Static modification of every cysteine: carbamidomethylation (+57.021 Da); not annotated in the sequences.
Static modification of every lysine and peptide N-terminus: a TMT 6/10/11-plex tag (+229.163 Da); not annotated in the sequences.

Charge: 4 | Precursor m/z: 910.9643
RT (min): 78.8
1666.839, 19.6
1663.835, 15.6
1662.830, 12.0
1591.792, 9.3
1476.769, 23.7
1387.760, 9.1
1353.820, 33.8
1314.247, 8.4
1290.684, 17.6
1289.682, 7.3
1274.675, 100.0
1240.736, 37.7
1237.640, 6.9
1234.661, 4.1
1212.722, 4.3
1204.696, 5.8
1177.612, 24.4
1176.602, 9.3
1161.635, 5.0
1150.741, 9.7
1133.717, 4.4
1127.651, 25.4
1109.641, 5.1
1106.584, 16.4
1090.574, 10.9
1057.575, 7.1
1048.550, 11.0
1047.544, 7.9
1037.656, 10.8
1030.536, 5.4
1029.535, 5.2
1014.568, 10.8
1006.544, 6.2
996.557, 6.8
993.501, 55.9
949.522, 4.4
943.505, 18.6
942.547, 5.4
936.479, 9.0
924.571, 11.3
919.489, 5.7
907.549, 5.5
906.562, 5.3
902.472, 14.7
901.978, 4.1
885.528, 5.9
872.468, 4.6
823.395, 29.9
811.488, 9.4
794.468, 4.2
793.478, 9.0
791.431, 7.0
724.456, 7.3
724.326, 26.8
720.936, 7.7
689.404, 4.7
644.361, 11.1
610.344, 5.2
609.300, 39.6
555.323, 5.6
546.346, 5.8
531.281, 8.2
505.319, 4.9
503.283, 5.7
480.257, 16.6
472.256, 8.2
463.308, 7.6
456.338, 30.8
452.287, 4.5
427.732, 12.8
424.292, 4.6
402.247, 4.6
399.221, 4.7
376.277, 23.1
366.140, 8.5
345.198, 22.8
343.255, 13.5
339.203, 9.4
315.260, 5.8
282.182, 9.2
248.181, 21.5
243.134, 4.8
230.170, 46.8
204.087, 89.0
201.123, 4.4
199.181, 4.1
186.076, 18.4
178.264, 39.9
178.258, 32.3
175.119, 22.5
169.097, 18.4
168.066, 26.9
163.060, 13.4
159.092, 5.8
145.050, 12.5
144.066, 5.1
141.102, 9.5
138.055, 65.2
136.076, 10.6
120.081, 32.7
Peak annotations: no ion series assigned
Likeliest peptide: no reliable match
Measured neutral mass: 3639.828 Da

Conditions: The sample material stems from Cricetulus griseus. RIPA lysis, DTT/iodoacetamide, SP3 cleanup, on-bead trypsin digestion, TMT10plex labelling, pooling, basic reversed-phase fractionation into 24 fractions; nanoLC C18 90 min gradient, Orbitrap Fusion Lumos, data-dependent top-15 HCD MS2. The sample: tmt channels: CHO-K1-IgG cells, CHL-YN-IgG cells, lung tissue (triplicates); fraction: 12. For digestion, trypsin was used. For these measurements the instrument was Orbitrap Fusion Lumos and fragmentation was done by HCD.